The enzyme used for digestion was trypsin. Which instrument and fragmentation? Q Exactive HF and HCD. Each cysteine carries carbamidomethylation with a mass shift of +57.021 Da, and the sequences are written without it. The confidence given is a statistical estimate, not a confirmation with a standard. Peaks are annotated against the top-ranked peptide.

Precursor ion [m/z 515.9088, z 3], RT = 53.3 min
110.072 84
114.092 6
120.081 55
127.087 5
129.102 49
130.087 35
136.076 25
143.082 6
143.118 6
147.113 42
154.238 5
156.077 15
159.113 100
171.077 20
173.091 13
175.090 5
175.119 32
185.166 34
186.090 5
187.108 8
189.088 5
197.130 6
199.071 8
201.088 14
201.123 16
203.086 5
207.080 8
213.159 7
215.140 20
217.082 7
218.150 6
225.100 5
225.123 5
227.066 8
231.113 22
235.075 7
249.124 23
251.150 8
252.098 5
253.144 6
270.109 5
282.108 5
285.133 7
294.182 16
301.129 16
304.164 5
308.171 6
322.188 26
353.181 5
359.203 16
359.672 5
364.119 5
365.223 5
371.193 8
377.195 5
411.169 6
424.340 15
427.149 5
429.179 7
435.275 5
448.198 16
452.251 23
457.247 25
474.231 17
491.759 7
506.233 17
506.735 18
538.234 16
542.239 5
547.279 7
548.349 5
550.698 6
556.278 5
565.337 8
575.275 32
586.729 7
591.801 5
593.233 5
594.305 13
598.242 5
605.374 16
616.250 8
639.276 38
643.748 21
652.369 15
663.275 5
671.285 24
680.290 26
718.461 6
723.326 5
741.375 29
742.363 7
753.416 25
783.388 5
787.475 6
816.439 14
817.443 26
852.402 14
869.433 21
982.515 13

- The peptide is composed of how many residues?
  12 amino acid residues.

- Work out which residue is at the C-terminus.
  K (lysine).

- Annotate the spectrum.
  147.113: y1 +K, 294.182: y2 +F, 457.247: y3 +Y, 594.305: y4 +H, 741.375: y5 +F, 371.193: y5^2, 869.433: y6 +Q, 982.515: y7 +L, 491.759: y7^2, 556.278: y8^2 +E, 591.801: y9^2 +A, 235.075: b2 +M[Oxidation]S, 364.119: b3 +E, 129.102: y1-18, 130.087: y1-17, 852.402: y6-17, 547.279: y8-18^2, 171.077: b2-64, 207.080: a2, 448.198: int FHY, 110.072: Imm-H, 120.081: Imm-F, 136.076: Imm-Y

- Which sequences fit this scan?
  M[Oxidation]SEAELQFHYFK (0.99)

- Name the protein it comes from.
  Uncharacterized protein, isoform A (Dmel\CG17271, Q9VDI5), residues 164 to 175 (shared; other genes: 2).

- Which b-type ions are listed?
  b2 and b3.